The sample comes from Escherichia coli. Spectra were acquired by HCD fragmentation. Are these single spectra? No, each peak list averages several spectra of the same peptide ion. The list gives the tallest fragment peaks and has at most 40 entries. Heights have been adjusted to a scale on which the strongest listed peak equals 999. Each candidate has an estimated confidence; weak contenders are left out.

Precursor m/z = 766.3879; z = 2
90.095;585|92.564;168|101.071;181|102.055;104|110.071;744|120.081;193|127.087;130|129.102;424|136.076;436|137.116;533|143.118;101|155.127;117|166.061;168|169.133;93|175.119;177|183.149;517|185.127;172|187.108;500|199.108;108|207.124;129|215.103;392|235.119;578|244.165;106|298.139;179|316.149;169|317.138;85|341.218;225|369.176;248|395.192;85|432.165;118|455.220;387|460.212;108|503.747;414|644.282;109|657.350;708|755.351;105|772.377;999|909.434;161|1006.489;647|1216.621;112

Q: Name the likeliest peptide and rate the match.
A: DVTPIPHN[Deamidated]GCRPPK
How sure: firm
Close rivals: none found

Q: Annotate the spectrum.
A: H immonium 110.071; y1-H2O 129.102; a2 187.108; int. TP 199.108; int. PH-CO 207.124; b2 215.103; int. PH 235.119; y2 244.165; b3-H2O 298.139; b3 316.149; int. GCR 317.138; y3 341.218; b4-H2O 395.192; int. N[Deamidated]GCR 432.165; y8++ 455.220; y9++ 503.747; y6 657.350; y7-NH3 755.351; y7 772.377; y8 909.434; y9 1006.489; y11 1216.621

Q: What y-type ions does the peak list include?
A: y2, y3, y6, y7, y8, y9 and y11.

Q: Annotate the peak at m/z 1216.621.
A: m/z 1216.621: y11, the last 11 residues (PIPHNGCRPPK), charge 1+.

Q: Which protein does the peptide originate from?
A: Small ribosomal subunit protein uS11 (rpsK, P0A7R9), residues 112 to 125.

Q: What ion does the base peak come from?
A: m/z 772.377, ion y7, the last 7 residues (NGCRPPK), charge 1+.